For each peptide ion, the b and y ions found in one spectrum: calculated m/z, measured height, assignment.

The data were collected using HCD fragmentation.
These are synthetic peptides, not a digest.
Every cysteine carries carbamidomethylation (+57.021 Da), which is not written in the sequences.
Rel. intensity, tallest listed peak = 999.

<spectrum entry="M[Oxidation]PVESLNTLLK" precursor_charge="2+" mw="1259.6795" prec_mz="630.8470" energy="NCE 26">
<peakList>
  <peak mass="147.113" h="350" label="y1"/>
  <peak mass="245.095" h="546" label="b2"/>
  <peak mass="260.197" h="321" label="y2"/>
  <peak mass="344.164" h="610" label="b3"/>
  <peak mass="373.281" h="88" label="y3"/>
  <peak mass="473.206" h="226" label="b4"/>
  <peak mass="474.329" h="89" label="y4"/>
  <peak mass="508.803" h="53" label="y9^2"/>
  <peak mass="557.329" h="476" label="y10^2"/>
  <peak mass="560.238" h="45" label="b5"/>
  <peak mass="588.372" h="266" label="y5"/>
  <peak mass="673.323" h="39" label="b6"/>
  <peak mass="701.456" h="354" label="y6"/>
  <peak mass="787.365" h="37" label="b7"/>
  <peak mass="788.488" h="772" label="y7"/>
  <peak mass="888.413" h="89" label="b8"/>
  <peak mass="917.530" h="999" label="y8"/>
  <peak mass="1001.497" h="96" label="b9"/>
  <peak mass="1016.599" h="574" label="y9"/>
  <peak mass="1113.651" h="282" label="y10"/>
  <peak mass="1114.581" h="24" label="b10"/>
</peakList>
</spectrum>

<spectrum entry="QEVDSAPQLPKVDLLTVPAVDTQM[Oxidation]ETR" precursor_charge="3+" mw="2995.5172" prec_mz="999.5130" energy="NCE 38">
<peakList>
  <peak mass="175.119" h="389" label="y1"/>
  <peak mass="258.108" h="999" label="b2"/>
  <peak mass="276.167" h="755" label="y2"/>
  <peak mass="357.177" h="395" label="b3"/>
  <peak mass="405.209" h="165" label="y3"/>
  <peak mass="472.204" h="153" label="b4"/>
  <peak mass="498.227" h="34" label="y8^2"/>
  <peak mass="552.245" h="72" label="y4"/>
  <peak mass="559.236" h="61" label="b5"/>
  <peak mass="582.272" h="180" label="y10^2"/>
  <peak mass="630.273" h="132" label="b6"/>
  <peak mass="631.806" h="25" label="y11^2"/>
  <peak mass="680.303" h="64" label="y5"/>
  <peak mass="727.326" h="41" label="b7"/>
  <peak mass="781.351" h="412" label="y6"/>
  <peak mass="855.384" h="34" label="b8"/>
  <peak mass="896.378" h="270" label="y7"/>
  <peak mass="968.468" h="50" label="b9"/>
  <peak mass="995.446" h="167" label="y8"/>
  <peak mass="1065.521" h="30" label="b10"/>
  <peak mass="1066.483" h="138" label="y9"/>
  <peak mass="1163.536" h="907" label="y10"/>
  <peak mass="1262.604" h="63" label="y11"/>
  <peak mass="1363.652" h="107" label="y12"/>
  <peak mass="1589.820" h="34" label="y14"/>
</peakList>
</spectrum>

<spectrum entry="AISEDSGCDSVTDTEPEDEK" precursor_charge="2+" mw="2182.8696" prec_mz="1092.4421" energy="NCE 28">
<peakList>
  <peak mass="147.113" h="30" label="y1"/>
  <peak mass="185.128" h="58" label="b2"/>
  <peak mass="272.160" h="42" label="b3"/>
  <peak mass="276.155" h="77" label="y2"/>
  <peak mass="391.182" h="79" label="y3"/>
  <peak mass="401.203" h="25" label="b4"/>
  <peak mass="516.230" h="70" label="b5"/>
  <peak mass="520.225" h="20" label="y4"/>
  <peak mass="603.262" h="38" label="b6"/>
  <peak mass="617.278" h="999" label="y5"/>
  <peak mass="660.284" h="23" label="b7"/>
  <peak mass="746.320" h="143" label="y6"/>
  <peak mass="820.314" h="31" label="b8"/>
  <peak mass="834.831" h="16" label="y15^2"/>
  <peak mass="847.368" h="154" label="y7"/>
  <peak mass="892.344" h="16" label="y16^2"/>
  <peak mass="935.341" h="67" label="b9"/>
  <peak mass="956.865" h="31" label="y17^2"/>
  <peak mass="962.395" h="186" label="y8"/>
  <peak mass="1000.381" h="128" label="y18^2"/>
  <peak mass="1022.373" h="31" label="b10"/>
  <peak mass="1063.443" h="389" label="y9"/>
  <peak mass="1121.442" h="75" label="b11"/>
  <peak mass="1162.511" h="95" label="y10"/>
  <peak mass="1222.489" h="33" label="b12"/>
  <peak mass="1249.543" h="102" label="y11"/>
  <peak mass="1337.516" h="24" label="b13"/>
  <peak mass="1364.570" h="67" label="y12"/>
  <peak mass="1438.564" h="9" label="b14"/>
  <peak mass="1524.601" h="22" label="y13"/>
  <peak mass="1567.606" h="40" label="b15"/>
  <peak mass="1581.622" h="36" label="y14"/>
  <peak mass="1668.654" h="17" label="y15"/>
</peakList>
</spectrum>

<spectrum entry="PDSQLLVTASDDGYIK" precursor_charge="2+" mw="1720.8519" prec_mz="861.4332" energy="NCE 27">
<peakList>
  <peak mass="147.113" h="174" label="y1"/>
  <peak mass="213.087" h="288" label="b2"/>
  <peak mass="260.197" h="118" label="y2"/>
  <peak mass="300.119" h="155" label="b3"/>
  <peak mass="428.178" h="415" label="b4"/>
  <peak mass="480.282" h="130" label="y4"/>
  <peak mass="541.262" h="551" label="b5"/>
  <peak mass="654.346" h="528" label="b6"/>
  <peak mass="753.414" h="275" label="b7"/>
  <peak mass="797.368" h="328" label="y7"/>
  <peak mass="868.405" h="353" label="y8"/>
  <peak mass="969.452" h="999" label="y9"/>
  <peak mass="1068.521" h="897" label="y10"/>
  <peak mass="1181.605" h="742" label="y11"/>
  <peak mass="1294.689" h="271" label="y12"/>
  <peak mass="1509.780" h="151" label="y14"/>
</peakList>
</spectrum>

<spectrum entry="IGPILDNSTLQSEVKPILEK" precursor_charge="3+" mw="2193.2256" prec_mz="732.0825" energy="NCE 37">
<peakList>
  <peak mass="147.113" h="615" label="y1"/>
  <peak mass="171.113" h="248" label="b2"/>
  <peak mass="268.166" h="532" label="b3"/>
  <peak mass="276.155" h="250" label="y2"/>
  <peak mass="381.250" h="171" label="b4"/>
  <peak mass="389.239" h="352" label="y3"/>
  <peak mass="502.324" h="66" label="y4"/>
  <peak mass="599.376" h="999" label="y5"/>
  <peak mass="727.471" h="317" label="y6"/>
  <peak mass="736.422" h="64" label="y13^2"/>
  <peak mass="826.540" h="131" label="y7"/>
  <peak mass="907.499" h="116" label="y16^2"/>
  <peak mass="955.582" h="139" label="y8"/>
  <peak mass="1024.567" h="90" label="b10"/>
  <peak mass="1042.614" h="416" label="y9"/>
  <peak mass="1170.673" h="149" label="y10"/>
  <peak mass="1283.757" h="129" label="y11"/>
  <peak mass="1384.805" h="68" label="y12"/>
</peakList>
</spectrum>

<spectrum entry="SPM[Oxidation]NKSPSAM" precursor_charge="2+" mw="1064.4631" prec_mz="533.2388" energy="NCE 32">
<peakList>
  <peak mass="150.058" h="999" label="y1"/>
  <peak mass="185.092" h="467" label="b2"/>
  <peak mass="221.095" h="367" label="y2"/>
  <peak mass="379.679" h="114" label="b7^2"/>
  <peak mass="405.180" h="410" label="y4"/>
  <peak mass="423.195" h="132" label="b8^2"/>
  <peak mass="441.196" h="64" label="y8^2"/>
  <peak mass="446.170" h="108" label="b4"/>
  <peak mass="458.713" h="164" label="b9^2"/>
  <peak mass="489.723" h="768" label="y9^2"/>
  <peak mass="492.212" h="224" label="y5"/>
  <peak mass="574.265" h="216" label="b5"/>
  <peak mass="620.307" h="104" label="y6"/>
  <peak mass="661.297" h="344" label="b6"/>
  <peak mass="734.350" h="344" label="y7"/>
  <peak mass="845.382" h="140" label="b8"/>
  <peak mass="881.386" h="261" label="y8"/>
  <peak mass="916.419" h="159" label="b9"/>
</peakList>
</spectrum>

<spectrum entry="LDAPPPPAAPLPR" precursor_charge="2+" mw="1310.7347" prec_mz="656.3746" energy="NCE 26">
<peakList>
  <peak mass="175.119" h="4" label="y1"/>
  <peak mass="229.118" h="42" label="b2"/>
  <peak mass="272.172" h="7" label="y2"/>
  <peak mass="300.155" h="40" label="b3"/>
  <peak mass="361.221" h="13" label="y7^2"/>
  <peak mass="397.208" h="37" label="b4"/>
  <peak mass="409.748" h="127" label="y8^2"/>
  <peak mass="458.274" h="151" label="y9^2"/>
  <peak mass="482.309" h="23" label="y4"/>
  <peak mass="494.261" h="23" label="b5"/>
  <peak mass="506.801" h="999" label="y10^2"/>
  <peak mass="542.319" h="82" label="y11^2"/>
  <peak mass="553.346" h="10" label="y5"/>
  <peak mass="624.383" h="4" label="y6"/>
  <peak mass="721.436" h="28" label="y7"/>
  <peak mass="818.488" h="115" label="y8"/>
  <peak mass="830.441" h="6" label="b9"/>
  <peak mass="915.541" h="290" label="y9"/>
  <peak mass="1012.594" h="50" label="y10"/>
  <peak mass="1083.631" h="5" label="y11"/>
</peakList>
</spectrum>

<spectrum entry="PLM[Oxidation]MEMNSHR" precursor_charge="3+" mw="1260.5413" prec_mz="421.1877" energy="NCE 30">
<peakList>
  <peak mass="156.593" h="42" label="y2^2"/>
  <peak mass="175.119" h="897" label="y1"/>
  <peak mass="200.109" h="34" label="y3^2"/>
  <peak mass="211.144" h="318" label="b2"/>
  <peak mass="257.130" h="112" label="y4^2"/>
  <peak mass="312.178" h="349" label="y2"/>
  <peak mass="322.650" h="53" label="y5^2"/>
  <peak mass="358.180" h="867" label="b3"/>
  <peak mass="399.210" h="775" label="y3"/>
  <peak mass="452.692" h="45" label="y7^2"/>
  <peak mass="489.220" h="450" label="b4"/>
  <peak mass="513.253" h="999" label="y4"/>
  <peak mass="526.210" h="126" label="y8^2"/>
  <peak mass="618.263" h="372" label="b5"/>
  <peak mass="644.293" h="633" label="y5"/>
  <peak mass="773.336" h="371" label="y6"/>
  <peak mass="904.376" h="387" label="y7"/>
</peakList>
</spectrum>

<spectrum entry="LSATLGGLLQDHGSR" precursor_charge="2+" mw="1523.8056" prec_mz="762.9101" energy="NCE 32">
<peakList>
  <peak mass="175.119" h="94" label="y1"/>
  <peak mass="201.123" h="126" label="b2"/>
  <peak mass="272.160" h="40" label="b3"/>
  <peak mass="319.172" h="82" label="y3"/>
  <peak mass="373.208" h="135" label="b4"/>
  <peak mass="456.231" h="364" label="y4"/>
  <peak mass="491.757" h="44" label="y9^2"/>
  <peak mass="520.268" h="115" label="y10^2"/>
  <peak mass="571.258" h="73" label="y5"/>
  <peak mass="576.810" h="139" label="y11^2"/>
  <peak mass="627.333" h="118" label="y12^2"/>
  <peak mass="662.852" h="98" label="y13^2"/>
  <peak mass="699.317" h="156" label="y6"/>
  <peak mass="706.368" h="76" label="y14^2"/>
  <peak mass="812.401" h="242" label="y7"/>
  <peak mass="925.485" h="94" label="y8"/>
  <peak mass="982.506" h="300" label="y9"/>
  <peak mass="1039.528" h="999" label="y10"/>
  <peak mass="1152.612" h="293" label="y11"/>
  <peak mass="1253.660" h="84" label="y12"/>
</peakList>
</spectrum>

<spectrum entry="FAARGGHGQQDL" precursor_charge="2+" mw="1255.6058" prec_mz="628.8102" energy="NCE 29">
<peakList>
  <peak mass="132.102" h="33" label="y1"/>
  <peak mass="219.113" h="54" label="b2"/>
  <peak mass="247.129" h="36" label="y2"/>
  <peak mass="290.150" h="13" label="b3"/>
  <peak mass="349.180" h="7" label="b7^2"/>
  <peak mass="375.187" h="98" label="y3"/>
  <peak mass="377.691" h="27" label="b8^2"/>
  <peak mass="441.720" h="282" label="b9^2"/>
  <peak mass="446.251" h="43" label="b4"/>
  <peak mass="484.239" h="10" label="y9^2"/>
  <peak mass="503.272" h="19" label="b5"/>
  <peak mass="505.749" h="411" label="b10^2"/>
  <peak mass="519.757" h="61" label="y10^2"/>
  <peak mass="560.294" h="79" label="b6"/>
  <peak mass="563.263" h="999" label="b11^2"/>
  <peak mass="697.353" h="298" label="b7"/>
  <peak mass="754.374" h="120" label="b8"/>
  <peak mass="811.369" h="22" label="y8"/>
  <peak mass="882.433" h="213" label="b9"/>
  <peak mass="967.470" h="16" label="y9"/>
  <peak mass="1010.492" h="19" label="b10"/>
  <peak mass="1038.508" h="40" label="y10"/>
  <peak mass="1109.545" h="12" label="y11"/>
</peakList>
</spectrum>